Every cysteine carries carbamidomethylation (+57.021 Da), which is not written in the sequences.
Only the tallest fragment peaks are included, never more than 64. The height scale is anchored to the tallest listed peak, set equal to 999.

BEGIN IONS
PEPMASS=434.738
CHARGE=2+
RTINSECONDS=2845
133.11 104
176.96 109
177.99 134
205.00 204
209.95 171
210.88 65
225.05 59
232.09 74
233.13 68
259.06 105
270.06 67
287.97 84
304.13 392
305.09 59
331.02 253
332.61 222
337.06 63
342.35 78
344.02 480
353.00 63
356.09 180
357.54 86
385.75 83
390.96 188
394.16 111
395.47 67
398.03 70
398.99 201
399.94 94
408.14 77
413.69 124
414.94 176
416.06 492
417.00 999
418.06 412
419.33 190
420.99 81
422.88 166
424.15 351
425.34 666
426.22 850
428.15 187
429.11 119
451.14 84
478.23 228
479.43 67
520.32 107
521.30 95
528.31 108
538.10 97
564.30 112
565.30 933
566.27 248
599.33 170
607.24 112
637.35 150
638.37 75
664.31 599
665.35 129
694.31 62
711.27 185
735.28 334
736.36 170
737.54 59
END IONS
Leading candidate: GFVSFVGR (0.99)
Calculated mass: 867.4603 Da
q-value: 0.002
Order not fixed by the main ion series: G1-F2
Marked peaks: 232.09 = y2; 331.02 = y3; 478.23 = y4; 565.30 = y5; 664.31 = y6; 332.61 = y6(2+); 205.00 = b2; 304.13 = b3; 637.35 = b6; 694.31 = b7; 176.96 = a2; 425.34 = precursor-18(2+); 479.43 = y4+i; 566.27 = y5+i; 638.37 = b6+i; 665.35 = y6+i

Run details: The protein sample was treated with trypsin for digestion. Precursors were fragmented using CID. The fragment scans are low resolution (about ±0.5 m/z).